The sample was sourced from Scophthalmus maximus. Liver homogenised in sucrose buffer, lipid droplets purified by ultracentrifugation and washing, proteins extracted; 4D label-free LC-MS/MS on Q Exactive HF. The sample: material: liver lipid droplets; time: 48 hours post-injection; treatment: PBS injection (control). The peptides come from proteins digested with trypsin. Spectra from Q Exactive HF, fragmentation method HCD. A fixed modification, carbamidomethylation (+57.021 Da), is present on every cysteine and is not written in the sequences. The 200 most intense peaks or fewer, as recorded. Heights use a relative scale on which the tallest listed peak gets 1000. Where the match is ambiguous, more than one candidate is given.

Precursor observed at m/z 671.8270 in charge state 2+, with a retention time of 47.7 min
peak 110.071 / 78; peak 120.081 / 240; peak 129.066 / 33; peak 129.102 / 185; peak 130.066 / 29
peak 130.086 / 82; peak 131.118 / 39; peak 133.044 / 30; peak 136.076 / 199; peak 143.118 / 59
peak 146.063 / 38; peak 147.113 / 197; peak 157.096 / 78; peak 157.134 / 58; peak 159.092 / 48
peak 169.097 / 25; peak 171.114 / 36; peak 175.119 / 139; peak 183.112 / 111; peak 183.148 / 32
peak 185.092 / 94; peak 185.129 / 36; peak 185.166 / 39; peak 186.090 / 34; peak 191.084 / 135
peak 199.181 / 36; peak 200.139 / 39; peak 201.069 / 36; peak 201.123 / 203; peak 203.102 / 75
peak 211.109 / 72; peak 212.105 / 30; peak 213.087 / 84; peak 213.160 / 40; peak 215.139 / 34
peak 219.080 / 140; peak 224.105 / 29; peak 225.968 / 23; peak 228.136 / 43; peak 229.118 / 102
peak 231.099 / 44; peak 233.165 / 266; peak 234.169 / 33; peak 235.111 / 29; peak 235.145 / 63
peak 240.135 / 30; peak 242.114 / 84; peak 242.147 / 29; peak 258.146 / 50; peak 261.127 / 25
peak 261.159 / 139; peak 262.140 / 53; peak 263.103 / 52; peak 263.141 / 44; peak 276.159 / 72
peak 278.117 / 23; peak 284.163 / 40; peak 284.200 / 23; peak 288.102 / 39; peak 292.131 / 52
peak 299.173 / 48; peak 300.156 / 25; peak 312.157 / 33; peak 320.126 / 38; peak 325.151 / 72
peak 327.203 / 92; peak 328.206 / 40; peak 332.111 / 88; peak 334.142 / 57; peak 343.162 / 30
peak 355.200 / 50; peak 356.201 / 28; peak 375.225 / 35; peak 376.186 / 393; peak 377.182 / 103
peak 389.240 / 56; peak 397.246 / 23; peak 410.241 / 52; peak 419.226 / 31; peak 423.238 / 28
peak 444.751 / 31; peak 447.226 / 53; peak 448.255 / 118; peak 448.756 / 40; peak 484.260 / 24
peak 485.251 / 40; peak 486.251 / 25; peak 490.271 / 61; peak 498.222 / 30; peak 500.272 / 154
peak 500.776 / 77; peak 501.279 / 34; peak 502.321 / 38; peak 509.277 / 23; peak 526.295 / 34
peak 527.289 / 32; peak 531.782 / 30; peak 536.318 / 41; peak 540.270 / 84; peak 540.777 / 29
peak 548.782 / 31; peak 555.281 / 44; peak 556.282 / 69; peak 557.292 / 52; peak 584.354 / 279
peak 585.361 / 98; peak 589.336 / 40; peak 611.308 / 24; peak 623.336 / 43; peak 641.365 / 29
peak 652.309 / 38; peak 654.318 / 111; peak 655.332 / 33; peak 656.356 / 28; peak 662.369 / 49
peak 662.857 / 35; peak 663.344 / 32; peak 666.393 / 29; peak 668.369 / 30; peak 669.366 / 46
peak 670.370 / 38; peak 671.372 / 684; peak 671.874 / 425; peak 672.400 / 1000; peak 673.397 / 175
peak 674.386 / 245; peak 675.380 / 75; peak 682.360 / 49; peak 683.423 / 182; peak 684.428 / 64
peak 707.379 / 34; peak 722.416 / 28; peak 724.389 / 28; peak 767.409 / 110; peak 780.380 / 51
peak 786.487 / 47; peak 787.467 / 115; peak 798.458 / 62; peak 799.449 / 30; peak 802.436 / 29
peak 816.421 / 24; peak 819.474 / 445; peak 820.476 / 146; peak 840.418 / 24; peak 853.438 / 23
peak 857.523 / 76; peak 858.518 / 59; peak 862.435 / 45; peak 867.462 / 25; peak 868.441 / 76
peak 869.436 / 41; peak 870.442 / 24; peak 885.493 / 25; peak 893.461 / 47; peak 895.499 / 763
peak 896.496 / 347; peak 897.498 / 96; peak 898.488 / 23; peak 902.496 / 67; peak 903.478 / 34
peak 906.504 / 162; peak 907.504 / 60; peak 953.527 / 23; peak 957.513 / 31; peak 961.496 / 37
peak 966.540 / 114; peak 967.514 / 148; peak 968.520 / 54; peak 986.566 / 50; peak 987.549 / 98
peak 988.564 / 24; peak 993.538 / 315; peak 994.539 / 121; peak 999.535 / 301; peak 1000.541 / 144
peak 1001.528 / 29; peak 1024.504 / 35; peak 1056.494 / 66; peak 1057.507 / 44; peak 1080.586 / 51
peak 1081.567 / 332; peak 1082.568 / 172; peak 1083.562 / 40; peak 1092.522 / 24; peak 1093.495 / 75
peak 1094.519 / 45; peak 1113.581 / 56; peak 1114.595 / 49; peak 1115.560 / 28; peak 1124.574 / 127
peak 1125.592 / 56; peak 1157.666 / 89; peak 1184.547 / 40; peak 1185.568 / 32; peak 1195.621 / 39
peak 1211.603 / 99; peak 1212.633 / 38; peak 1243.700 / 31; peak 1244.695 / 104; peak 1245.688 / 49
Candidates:
- MSMSSPSVLFTR, probability 0.99
PTMs: none
Chemical formula: C57H95N15O18S2
Theoretical neutral mass: 1341.6421 Da
Precursor error: -2.0 ppm
Backbone bonds with an ion: 9 of 11
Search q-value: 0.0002
Observed mass: 1341.639 Da
Residues whose order the peaks leave open: S7-V8, F10-T11
What each peak is: y1 = 175.119, y3 = 423.238, y4 = 536.318, y6 = 722.416, y7 = 819.474, y7²⁺ = 410.241, y8 = 906.504, y9 = 993.538, y10 = 1124.574, y11 = 1211.603, b2 = 219.080, y8-H2O²⁺ = 444.751, b2-H2O = 201.069, b3-H2O = 332.111, a2 = 191.084, immonium F = 120.081, y7 isotope = 820.476, y8 isotope = 907.504, y9 isotope = 994.539